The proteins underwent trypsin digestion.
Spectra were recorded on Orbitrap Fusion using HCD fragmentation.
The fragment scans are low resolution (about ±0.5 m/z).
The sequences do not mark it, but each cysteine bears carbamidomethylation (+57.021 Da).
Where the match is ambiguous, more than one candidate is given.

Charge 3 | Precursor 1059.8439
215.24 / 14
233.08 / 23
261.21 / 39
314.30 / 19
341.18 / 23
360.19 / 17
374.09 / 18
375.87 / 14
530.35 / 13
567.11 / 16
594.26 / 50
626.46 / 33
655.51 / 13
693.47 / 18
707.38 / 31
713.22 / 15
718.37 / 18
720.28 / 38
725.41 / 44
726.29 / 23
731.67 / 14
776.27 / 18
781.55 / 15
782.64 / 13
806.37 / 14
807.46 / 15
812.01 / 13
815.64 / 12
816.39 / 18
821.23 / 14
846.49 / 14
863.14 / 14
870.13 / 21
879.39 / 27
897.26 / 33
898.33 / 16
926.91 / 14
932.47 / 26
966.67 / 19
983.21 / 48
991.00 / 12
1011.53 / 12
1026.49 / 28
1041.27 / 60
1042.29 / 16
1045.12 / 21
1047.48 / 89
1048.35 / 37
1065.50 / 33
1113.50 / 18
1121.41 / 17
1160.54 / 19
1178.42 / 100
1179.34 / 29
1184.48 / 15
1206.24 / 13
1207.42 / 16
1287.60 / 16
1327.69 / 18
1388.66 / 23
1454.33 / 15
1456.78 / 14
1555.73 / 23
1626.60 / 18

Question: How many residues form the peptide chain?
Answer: 27 residues long.

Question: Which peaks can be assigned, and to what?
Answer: 261.21 y2 +NK | 360.19 y3 +V | 594.26 y5 +SM[Oxidation] | 693.47 y6 +V | 879.39 y7 +W | 1047.48 y9 +PA | 1207.42 y10 +C | 1555.73 y13 +TSC | 1626.60 y14 +A | 1121.41 y19^2 | 1178.42 y20^2 +N | 626.46 b5 | 725.41 b6 +V | 1065.50 b9 +PNE | 720.28 b12^2 +LPY | 776.27 b13^2 +L | 812.01 b14^2 +A | 932.47 y8-H2O | 707.38 b6-H2O | 1160.54 b10-H2O | 726.29 b6 13C | 1048.35 y9 13C

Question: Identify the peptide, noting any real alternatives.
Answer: EFLHVVPNELPYLATSCCPAWVSM[Oxidation]VNK
Match probability: 99%

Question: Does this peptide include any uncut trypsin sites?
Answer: Missed cleavages: none.